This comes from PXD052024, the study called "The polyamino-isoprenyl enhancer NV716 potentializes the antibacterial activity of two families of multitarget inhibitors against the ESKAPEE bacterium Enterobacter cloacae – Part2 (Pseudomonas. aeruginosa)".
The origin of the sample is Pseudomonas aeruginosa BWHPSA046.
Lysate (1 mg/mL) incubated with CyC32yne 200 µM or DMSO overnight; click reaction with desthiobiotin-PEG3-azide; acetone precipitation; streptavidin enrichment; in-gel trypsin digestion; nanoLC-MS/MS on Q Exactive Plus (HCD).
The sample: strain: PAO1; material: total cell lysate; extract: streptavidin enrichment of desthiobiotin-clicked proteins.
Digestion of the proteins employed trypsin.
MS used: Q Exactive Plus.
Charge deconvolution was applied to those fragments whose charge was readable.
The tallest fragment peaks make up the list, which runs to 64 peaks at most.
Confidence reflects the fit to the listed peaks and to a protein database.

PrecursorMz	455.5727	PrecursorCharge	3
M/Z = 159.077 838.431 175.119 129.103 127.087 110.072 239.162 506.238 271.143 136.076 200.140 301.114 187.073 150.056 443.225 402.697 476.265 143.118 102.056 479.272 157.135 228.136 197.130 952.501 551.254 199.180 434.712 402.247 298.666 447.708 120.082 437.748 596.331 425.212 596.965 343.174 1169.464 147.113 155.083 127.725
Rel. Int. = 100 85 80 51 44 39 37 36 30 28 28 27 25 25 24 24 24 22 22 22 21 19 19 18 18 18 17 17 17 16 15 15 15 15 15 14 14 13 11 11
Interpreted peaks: 110.072 -> immonium H | 159.077 -> a2 | 175.119 -> y1 | 187.073 -> b2 | 298.666 -> y4++ | 301.114 -> b3 | 402.247 -> y3 | 476.265 -> y7++ | 596.331 -> y4 | 838.431 -> y6
Proposed peptide: DANLINQH(cam)VQR
Est. probability: 0.90
Modifications: carbamidomethylation on H8; Calculated mass: 1363.6957 Da; Precursor mass error: +0.4 ppm; Backbone bonds with an ion: 7 of 10; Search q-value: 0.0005; Protein: Large ribosomal subunit protein uL15 (rplO, Q9HWF4); Residues: 97-107; Organism: Pseudomonas aeruginosa; Observed mass: 1363.696 Da; Residues whose order the peaks leave open: D1-A2, N6-Q7, V9-Q10